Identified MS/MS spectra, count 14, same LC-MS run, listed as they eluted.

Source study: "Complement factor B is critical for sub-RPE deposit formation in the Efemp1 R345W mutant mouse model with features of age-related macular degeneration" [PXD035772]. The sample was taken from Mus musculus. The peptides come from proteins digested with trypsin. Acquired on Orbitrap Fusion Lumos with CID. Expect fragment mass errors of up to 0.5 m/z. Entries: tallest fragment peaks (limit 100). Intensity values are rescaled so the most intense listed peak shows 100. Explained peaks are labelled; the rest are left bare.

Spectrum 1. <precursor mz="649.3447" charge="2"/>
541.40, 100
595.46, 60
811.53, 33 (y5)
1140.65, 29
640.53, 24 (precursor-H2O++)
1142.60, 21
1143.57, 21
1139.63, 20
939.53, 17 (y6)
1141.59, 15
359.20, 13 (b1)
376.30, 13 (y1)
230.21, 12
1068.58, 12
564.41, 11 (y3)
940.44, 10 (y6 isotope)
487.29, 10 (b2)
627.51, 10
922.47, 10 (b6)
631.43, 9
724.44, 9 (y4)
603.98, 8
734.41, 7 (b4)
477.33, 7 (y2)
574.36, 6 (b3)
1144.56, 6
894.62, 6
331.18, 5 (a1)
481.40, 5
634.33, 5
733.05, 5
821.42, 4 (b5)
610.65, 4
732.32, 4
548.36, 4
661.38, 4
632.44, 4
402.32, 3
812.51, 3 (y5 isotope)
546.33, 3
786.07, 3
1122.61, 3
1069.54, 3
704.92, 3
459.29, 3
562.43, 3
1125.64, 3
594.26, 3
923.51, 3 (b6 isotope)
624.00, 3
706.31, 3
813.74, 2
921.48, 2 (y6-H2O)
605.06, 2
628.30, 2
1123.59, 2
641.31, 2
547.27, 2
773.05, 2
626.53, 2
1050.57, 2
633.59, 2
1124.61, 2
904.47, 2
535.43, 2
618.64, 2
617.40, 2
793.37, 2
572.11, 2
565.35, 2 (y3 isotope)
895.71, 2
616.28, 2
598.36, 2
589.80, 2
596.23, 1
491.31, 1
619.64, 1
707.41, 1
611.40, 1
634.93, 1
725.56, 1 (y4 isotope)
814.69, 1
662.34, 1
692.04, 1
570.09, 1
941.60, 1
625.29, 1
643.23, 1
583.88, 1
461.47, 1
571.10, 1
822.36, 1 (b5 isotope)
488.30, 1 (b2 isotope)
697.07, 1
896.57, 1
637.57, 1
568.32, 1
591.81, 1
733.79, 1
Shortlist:
1. [TMT6plex]-EQSC[Carbamidomethyl]STK[TMT6plex] | 0.99
Modified residues: a TMT 6/10/11-plex tag on the N-terminus, carbamidomethylation on C4 and a TMT 6/10/11-plex tag on K7
Mass error: -0.1 ppm
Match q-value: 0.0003

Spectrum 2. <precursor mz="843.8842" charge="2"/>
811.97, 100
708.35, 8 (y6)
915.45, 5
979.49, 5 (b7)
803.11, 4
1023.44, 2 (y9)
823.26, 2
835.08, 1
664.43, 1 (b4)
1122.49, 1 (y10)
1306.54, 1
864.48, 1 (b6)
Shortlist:
1. [TMT6plex]-SM[Oxidation]TVAEDQSASC[Carbamidomethyl]R | 0.90
Modified residues: a TMT 6/10/11-plex tag on the N-terminus, oxidation on M2 and carbamidomethylation on C12
Mass error: -0.8 ppm
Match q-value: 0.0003

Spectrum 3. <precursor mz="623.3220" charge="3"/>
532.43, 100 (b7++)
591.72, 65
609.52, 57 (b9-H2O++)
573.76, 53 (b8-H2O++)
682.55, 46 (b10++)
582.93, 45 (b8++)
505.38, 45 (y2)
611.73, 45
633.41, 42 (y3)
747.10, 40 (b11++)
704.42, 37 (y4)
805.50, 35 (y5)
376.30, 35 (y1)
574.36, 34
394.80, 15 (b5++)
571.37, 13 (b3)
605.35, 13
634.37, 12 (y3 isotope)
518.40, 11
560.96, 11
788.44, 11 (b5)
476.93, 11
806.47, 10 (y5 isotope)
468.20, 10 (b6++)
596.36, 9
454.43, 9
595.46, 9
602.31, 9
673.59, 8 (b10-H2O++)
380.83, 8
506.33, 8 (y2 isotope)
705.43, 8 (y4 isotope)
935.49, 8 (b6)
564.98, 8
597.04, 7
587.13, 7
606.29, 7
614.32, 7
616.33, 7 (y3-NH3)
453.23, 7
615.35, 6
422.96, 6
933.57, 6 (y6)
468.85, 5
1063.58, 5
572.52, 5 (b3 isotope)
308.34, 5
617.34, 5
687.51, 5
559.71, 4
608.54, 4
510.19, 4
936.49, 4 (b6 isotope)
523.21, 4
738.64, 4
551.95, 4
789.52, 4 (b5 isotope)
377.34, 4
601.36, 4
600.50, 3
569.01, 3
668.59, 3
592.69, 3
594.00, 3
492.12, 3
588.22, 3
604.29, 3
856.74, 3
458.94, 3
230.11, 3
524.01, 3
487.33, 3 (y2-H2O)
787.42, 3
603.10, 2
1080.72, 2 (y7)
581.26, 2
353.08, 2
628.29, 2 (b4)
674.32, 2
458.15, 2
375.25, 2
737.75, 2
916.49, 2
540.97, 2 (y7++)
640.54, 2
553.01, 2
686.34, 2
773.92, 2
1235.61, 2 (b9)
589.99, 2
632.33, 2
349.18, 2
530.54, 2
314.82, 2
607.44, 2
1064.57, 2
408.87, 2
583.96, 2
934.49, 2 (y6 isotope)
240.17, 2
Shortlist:
1. [TMT6plex]-FGHGC[Carbamidomethyl]FQTAQEK[TMT6plex] | 0.99
Modified residues: a TMT 6/10/11-plex tag on the N-terminus, carbamidomethylation on C5 and a TMT 6/10/11-plex tag on K12
Mass error: -0.6 ppm
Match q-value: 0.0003

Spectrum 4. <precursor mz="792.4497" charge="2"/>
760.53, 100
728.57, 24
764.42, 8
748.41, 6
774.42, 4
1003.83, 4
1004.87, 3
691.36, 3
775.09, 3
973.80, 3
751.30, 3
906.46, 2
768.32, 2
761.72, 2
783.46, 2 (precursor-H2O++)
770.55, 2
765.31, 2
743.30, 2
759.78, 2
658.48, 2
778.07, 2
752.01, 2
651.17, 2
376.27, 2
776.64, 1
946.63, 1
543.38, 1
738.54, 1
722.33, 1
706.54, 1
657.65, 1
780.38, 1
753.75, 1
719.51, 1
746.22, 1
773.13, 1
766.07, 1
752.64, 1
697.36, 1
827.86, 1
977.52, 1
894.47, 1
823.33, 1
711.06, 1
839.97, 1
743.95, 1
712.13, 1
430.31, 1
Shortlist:
1. [TMT6plex]-TVLM[Oxidation]ATAQM[Oxidation]K[TMT6plex] | 0.90
Modified residues: a TMT 6/10/11-plex tag on the N-terminus, oxidation on M4, oxidation on M9 and a TMT 6/10/11-plex tag on K10
Mass error: +1.3 ppm
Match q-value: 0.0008

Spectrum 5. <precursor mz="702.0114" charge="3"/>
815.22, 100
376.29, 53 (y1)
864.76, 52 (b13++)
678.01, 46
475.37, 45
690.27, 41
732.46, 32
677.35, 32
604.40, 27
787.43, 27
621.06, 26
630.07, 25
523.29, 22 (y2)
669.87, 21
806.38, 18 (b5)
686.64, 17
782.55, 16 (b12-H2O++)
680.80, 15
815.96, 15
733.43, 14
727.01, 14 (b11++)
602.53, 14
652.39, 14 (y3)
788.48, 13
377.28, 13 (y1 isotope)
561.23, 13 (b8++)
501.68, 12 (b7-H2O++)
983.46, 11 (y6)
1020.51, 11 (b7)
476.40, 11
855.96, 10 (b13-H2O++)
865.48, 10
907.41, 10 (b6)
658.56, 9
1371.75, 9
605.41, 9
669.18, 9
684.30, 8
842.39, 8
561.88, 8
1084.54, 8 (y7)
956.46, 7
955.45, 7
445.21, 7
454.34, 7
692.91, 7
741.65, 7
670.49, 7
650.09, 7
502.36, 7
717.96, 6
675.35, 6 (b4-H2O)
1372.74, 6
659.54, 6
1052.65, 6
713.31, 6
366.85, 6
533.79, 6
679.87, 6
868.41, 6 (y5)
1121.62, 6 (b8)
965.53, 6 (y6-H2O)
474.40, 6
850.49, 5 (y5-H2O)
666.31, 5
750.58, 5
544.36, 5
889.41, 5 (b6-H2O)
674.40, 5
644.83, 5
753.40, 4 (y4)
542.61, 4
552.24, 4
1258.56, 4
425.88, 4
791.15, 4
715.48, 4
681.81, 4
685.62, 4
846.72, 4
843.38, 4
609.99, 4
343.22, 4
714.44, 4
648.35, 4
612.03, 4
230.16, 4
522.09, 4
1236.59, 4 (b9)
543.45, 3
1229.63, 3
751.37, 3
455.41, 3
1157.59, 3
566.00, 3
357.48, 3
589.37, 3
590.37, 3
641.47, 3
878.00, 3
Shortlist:
1. [TMT6plex]-DTSC[Carbamidomethyl]LTLTDDTEM[Oxidation]K[TMT6plex] | 0.99
Modified residues: a TMT 6/10/11-plex tag on the N-terminus, carbamidomethylation on C4, oxidation on M13 and a TMT 6/10/11-plex tag on K14
Mass error: +0.3 ppm
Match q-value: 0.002

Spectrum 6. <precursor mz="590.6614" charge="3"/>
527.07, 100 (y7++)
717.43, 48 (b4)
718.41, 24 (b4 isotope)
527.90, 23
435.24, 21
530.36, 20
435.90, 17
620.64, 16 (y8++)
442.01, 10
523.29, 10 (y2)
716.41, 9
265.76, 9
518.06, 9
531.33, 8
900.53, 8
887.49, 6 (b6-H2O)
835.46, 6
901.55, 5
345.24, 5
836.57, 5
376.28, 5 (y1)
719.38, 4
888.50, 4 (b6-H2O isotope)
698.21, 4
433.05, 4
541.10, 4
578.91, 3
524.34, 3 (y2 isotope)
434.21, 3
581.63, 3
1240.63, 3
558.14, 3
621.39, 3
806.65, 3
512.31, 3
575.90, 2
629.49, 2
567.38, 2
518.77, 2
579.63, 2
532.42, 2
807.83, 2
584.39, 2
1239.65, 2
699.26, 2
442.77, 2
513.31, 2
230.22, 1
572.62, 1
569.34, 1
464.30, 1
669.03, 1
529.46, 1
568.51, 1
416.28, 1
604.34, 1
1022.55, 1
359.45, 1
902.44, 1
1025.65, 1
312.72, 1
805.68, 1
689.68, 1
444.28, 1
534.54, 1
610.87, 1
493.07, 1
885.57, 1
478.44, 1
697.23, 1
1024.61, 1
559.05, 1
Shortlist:
1. [TMT6plex]-FGPWTSLQTM[Oxidation]K[TMT6plex] | 0.98
Modified residues: a TMT 6/10/11-plex tag on the N-terminus, oxidation on M10 and a TMT 6/10/11-plex tag on K11
Mass error: +2.0 ppm
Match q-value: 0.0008

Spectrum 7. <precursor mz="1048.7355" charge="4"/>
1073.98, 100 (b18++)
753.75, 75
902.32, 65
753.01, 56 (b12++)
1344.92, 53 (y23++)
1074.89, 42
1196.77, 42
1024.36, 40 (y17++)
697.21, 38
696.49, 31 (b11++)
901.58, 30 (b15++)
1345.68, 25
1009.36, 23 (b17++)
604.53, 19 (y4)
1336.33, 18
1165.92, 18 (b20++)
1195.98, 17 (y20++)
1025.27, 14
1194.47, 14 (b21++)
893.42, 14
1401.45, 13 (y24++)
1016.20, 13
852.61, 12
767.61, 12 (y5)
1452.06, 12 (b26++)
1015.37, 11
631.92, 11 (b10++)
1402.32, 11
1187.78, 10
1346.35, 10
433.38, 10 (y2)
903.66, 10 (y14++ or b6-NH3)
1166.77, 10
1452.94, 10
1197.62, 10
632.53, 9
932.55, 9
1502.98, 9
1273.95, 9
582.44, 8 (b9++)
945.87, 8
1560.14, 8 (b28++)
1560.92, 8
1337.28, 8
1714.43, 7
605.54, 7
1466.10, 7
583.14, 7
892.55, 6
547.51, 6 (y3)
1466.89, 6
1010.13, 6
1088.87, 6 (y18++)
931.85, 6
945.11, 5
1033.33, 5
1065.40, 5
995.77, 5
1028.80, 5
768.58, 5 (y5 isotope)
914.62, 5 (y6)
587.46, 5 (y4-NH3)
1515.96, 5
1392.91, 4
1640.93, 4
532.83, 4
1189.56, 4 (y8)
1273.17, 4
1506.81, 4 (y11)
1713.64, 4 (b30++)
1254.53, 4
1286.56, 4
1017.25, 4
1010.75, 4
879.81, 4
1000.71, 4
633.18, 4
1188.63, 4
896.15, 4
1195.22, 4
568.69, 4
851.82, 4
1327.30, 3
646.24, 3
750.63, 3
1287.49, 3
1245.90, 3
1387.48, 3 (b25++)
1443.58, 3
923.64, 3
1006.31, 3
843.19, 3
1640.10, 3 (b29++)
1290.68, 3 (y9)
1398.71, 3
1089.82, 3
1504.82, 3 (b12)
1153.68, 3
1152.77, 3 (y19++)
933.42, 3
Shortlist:
1. [TMT6plex]-RC[Carbamidomethyl]SETGGSVVELPTVSQEPSGPSDSETDC[Carbamidomethyl]M[Oxidation]YGNGK[TMT6plex] | 0.99
Modified residues: a TMT 6/10/11-plex tag on the N-terminus, carbamidomethylation on C2, carbamidomethylation on C29, oxidation on M30 and a TMT 6/10/11-plex tag on K35
Mass error: +1.1 ppm
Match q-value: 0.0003

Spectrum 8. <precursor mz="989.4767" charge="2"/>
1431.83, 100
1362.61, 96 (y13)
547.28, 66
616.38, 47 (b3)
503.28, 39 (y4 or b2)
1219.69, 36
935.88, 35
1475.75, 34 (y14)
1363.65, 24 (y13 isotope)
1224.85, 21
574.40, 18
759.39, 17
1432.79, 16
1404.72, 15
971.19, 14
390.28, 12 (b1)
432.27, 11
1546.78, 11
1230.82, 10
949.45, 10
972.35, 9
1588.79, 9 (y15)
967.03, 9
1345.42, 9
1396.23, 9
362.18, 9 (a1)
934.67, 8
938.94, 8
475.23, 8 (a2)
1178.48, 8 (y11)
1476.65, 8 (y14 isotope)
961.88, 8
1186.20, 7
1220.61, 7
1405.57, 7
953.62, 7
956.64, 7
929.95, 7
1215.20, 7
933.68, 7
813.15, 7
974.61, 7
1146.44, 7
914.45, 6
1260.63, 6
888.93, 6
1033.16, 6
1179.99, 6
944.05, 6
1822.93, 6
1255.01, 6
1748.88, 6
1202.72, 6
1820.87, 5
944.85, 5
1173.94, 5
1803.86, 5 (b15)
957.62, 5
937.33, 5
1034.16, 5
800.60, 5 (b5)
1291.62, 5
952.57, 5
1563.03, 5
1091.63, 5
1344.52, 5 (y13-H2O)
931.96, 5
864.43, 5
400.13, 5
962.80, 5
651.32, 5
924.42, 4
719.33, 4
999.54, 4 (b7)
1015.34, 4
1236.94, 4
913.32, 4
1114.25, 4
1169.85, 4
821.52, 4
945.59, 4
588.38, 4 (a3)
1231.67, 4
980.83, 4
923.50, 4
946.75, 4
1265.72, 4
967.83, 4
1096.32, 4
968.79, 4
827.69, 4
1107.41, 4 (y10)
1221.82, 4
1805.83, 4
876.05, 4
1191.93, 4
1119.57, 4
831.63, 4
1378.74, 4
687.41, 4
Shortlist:
1. [TMT6plex]-C[Carbamidomethyl]LLPSAQGSC[Carbamidomethyl]GDWAAR | 0.99
Modified residues: a TMT 6/10/11-plex tag on the N-terminus, carbamidomethylation on C1 and carbamidomethylation on C10
Mass error: -0.6 ppm
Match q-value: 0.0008

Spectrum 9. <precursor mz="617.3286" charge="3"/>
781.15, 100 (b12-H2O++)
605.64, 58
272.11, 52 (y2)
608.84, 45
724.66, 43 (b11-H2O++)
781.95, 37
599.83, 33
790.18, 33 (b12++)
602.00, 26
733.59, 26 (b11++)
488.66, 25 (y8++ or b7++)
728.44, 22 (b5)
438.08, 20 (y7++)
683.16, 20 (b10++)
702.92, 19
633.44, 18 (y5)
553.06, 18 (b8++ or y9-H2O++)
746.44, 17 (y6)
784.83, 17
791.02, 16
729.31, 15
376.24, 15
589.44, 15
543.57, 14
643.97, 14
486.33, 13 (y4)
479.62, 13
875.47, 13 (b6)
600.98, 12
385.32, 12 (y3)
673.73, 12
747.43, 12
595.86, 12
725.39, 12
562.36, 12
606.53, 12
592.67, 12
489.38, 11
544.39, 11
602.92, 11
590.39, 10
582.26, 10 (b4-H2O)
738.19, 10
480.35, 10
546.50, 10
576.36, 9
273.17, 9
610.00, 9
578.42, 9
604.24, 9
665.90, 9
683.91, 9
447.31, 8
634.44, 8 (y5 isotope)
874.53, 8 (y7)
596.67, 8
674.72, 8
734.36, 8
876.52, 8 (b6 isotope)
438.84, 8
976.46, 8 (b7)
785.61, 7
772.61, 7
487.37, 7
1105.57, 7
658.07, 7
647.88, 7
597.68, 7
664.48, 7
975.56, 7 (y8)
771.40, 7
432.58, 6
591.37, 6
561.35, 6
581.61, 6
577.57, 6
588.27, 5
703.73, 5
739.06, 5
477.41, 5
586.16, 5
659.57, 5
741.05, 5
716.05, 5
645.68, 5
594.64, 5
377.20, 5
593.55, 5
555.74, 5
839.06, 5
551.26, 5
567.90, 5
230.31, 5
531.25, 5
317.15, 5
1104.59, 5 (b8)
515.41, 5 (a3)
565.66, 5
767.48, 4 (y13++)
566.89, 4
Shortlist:
1. [TMT6plex]-SPEGQFTQLM[Oxidation]TLPR | 0.99
Modified residues: a TMT 6/10/11-plex tag on the N-terminus and oxidation on M10
Mass error: +1.8 ppm
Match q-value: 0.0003

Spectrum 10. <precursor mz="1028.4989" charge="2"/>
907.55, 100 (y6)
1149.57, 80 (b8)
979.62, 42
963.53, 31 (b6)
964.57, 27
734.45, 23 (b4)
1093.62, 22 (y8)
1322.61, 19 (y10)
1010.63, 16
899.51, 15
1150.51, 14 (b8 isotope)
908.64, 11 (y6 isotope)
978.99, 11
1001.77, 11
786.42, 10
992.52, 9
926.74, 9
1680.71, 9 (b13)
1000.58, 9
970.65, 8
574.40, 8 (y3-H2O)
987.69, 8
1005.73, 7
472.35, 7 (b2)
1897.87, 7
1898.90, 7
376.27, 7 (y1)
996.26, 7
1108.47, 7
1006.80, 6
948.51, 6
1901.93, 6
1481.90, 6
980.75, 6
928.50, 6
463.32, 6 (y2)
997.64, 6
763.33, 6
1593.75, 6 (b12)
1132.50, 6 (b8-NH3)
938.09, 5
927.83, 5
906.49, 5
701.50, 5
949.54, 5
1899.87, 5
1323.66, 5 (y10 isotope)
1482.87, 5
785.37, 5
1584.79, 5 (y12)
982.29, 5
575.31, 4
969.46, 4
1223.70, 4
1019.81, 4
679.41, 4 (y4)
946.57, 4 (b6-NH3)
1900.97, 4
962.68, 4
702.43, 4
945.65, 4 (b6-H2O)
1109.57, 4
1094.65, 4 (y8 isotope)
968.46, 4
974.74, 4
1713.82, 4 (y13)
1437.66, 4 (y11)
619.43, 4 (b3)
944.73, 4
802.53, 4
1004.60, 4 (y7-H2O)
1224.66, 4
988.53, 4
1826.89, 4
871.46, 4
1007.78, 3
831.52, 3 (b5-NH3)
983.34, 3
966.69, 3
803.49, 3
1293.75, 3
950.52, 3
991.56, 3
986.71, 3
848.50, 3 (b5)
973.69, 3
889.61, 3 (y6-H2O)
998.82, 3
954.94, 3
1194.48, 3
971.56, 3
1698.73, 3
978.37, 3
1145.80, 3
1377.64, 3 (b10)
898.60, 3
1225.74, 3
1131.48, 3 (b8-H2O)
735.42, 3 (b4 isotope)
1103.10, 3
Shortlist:
1. [TMT6plex]-IEFDNDADPMSESK[TMT6plex] | 0.99
Modified residues: a TMT 6/10/11-plex tag on the N-terminus and a TMT 6/10/11-plex tag on K14
Mass error: -1.9 ppm
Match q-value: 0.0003

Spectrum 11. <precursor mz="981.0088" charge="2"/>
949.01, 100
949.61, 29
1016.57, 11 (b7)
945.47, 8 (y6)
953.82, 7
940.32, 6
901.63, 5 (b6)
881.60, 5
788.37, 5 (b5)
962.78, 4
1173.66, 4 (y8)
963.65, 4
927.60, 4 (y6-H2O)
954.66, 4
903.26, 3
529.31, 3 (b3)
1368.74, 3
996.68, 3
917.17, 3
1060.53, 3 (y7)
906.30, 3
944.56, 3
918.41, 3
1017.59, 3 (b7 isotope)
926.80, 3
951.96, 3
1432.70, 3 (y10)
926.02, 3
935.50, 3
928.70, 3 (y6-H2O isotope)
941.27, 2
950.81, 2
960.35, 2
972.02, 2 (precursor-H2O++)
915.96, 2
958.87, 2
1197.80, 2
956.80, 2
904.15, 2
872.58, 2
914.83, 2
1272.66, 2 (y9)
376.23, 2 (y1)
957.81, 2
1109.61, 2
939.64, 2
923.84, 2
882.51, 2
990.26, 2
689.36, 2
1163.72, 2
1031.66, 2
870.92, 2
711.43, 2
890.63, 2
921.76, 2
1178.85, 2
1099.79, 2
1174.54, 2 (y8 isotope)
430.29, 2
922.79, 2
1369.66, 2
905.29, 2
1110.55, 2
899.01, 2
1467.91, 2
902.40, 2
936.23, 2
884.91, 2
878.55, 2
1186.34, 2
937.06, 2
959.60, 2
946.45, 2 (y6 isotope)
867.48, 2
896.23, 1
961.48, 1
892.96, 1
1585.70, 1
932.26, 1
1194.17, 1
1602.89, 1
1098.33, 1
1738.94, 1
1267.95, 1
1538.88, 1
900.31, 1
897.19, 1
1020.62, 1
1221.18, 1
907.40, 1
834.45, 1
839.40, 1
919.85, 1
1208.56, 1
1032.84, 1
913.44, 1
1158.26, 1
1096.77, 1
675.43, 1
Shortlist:
1. [TMT6plex]-EAVC[Carbamidomethyl]VIDM[Oxidation]SSFTK[TMT6plex] | 0.90
Modified residues: a TMT 6/10/11-plex tag on the N-terminus, carbamidomethylation on C4, oxidation on M8 and a TMT 6/10/11-plex tag on K13
Mass error: -1.1 ppm
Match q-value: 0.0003

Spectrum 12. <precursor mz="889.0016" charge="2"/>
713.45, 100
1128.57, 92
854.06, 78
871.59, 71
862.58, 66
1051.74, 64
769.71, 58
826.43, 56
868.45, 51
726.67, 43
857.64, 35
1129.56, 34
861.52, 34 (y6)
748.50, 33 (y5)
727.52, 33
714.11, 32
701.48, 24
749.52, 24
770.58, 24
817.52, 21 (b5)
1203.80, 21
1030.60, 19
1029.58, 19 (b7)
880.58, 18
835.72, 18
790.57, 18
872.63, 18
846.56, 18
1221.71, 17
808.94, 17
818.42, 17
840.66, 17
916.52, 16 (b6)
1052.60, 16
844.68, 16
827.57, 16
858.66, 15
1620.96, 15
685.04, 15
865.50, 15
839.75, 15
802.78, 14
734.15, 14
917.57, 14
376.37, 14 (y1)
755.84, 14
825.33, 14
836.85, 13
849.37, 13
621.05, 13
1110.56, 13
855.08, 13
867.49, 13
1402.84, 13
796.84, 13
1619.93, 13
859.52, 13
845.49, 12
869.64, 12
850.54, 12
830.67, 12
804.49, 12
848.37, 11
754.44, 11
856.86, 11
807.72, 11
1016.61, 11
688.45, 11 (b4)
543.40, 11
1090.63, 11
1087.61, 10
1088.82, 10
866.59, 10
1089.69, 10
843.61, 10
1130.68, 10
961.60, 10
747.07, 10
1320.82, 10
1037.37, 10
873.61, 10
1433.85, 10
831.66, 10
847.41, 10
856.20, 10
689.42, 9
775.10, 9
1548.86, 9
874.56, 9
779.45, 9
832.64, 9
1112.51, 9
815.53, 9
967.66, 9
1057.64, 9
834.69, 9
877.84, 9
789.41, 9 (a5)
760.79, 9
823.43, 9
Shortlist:
1. [TMT6plex]-DLTEEVIGSEVK[TMT6plex] | 0.90
Modified residues: a TMT 6/10/11-plex tag on the N-terminus and a TMT 6/10/11-plex tag on K12
Mass error: -2.0 ppm
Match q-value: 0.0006

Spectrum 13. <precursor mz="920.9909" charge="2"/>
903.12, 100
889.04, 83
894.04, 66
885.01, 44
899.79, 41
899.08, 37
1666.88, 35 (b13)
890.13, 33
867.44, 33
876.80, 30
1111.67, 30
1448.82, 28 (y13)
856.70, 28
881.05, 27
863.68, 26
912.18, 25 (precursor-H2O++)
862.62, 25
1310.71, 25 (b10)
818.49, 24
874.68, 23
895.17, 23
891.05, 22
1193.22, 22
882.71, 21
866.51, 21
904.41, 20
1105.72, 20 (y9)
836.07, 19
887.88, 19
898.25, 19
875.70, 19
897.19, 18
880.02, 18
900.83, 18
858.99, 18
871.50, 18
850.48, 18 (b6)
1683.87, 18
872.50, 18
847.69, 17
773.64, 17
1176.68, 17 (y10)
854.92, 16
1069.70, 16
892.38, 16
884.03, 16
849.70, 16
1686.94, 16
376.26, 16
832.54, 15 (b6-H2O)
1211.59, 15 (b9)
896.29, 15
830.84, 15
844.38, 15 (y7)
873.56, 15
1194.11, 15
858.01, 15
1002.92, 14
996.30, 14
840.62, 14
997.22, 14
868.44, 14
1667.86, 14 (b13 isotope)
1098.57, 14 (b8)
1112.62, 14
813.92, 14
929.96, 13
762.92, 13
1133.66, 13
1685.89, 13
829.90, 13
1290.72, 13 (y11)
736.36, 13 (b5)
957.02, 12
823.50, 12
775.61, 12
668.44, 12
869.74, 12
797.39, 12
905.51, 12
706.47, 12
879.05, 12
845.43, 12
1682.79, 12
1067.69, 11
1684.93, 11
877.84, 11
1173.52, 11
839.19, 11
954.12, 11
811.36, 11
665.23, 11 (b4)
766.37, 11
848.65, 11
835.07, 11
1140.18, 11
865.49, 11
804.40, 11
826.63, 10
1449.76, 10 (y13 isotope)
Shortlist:
1. [TMT6plex]-YGTNANFTLVQLDR | 0.90
Modified residues: a TMT 6/10/11-plex tag on the N-terminus
Mass error: -0.5 ppm
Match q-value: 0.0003

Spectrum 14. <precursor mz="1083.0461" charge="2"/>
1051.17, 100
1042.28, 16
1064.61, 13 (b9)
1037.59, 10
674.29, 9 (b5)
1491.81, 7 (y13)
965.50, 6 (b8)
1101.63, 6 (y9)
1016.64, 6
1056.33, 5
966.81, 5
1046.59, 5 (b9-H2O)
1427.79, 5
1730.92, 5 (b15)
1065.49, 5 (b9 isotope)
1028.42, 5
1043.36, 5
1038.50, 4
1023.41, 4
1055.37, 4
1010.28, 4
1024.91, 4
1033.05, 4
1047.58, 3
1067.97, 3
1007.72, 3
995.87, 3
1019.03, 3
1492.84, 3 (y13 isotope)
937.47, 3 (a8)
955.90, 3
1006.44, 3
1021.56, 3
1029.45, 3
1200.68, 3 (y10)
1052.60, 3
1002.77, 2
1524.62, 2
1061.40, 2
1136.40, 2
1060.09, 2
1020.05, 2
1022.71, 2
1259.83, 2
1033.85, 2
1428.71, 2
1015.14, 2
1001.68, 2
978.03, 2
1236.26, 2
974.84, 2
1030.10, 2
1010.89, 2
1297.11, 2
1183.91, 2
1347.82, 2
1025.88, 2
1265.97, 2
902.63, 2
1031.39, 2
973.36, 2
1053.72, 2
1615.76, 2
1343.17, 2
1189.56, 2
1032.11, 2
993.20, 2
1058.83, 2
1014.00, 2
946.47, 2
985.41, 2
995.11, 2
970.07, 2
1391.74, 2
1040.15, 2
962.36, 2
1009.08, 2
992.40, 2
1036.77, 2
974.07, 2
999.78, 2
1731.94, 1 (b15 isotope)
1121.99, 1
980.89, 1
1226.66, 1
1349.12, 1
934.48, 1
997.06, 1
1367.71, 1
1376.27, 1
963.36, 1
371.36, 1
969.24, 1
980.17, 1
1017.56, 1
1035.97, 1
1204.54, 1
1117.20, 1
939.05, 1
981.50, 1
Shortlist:
1. [TMT6plex]-NASGDSGFVPNNILDIM[Oxidation]R | 0.90
Modified residues: a TMT 6/10/11-plex tag on the N-terminus and oxidation on M17
Mass error: -0.4 ppm
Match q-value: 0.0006